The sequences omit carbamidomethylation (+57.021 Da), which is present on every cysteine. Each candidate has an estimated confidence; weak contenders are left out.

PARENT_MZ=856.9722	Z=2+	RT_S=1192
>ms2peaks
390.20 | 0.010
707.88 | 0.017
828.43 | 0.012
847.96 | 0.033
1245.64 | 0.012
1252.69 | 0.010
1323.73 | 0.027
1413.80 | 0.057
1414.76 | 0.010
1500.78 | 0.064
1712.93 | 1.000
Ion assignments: precursor-H2O++ 847.96, y11 1245.64, b12 1252.69, b13 1323.73, y14 1500.78, precursor 1712.93
Top hit: VLSPADKTNVK[Formyl]AAWGK, outside chance / VLSPADK[Formyl]TNVKAAWGK, outside chance
The fragments leave the site open.

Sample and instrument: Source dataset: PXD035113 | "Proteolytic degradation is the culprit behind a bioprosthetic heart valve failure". Origin (species): Homo sapiens. Digestion of the proteins employed trypsin. What were the spectra measured on? maXis.